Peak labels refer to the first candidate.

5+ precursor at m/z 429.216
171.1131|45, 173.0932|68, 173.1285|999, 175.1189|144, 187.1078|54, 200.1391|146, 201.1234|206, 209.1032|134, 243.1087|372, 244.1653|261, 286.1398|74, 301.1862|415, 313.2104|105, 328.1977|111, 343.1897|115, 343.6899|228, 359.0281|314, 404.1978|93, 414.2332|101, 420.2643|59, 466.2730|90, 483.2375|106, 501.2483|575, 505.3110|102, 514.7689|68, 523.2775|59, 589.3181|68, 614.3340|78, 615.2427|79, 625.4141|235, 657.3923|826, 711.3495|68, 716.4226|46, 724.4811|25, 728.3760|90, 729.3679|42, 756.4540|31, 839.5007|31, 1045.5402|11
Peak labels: y1 at 175.1189; b2 at 209.1032; y6-NH3++ at 414.2332; y3 at 466.2730; y8-NH3++ at 514.7689; y8++ at 523.2775; b6 at 615.2427; y5 at 716.4226; y8 at 1045.5402
Top candidate: AHAYGDPNTGLNSQLHYKR (90%)
Modifications: none
Molecular formula: C93H140N30O29
Explained intensity: 11%
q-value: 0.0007
Protein: Transcription factor 20 (Tcf20, Q9EPQ8)
Location: 1097-1115
Protein's organism: Mus musculus
Measured neutral mass: 2141.044 Da

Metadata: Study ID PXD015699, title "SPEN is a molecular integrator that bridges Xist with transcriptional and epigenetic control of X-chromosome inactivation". The sample was obtained from Mus musculus. Conditions of this sample: material: nuclear extract; extract: GFP-trap immunoprecipitate. Proteins were subjected to digestion with trypsin. Spectra were recorded on Q Exactive HF-X using HCD fragmentation.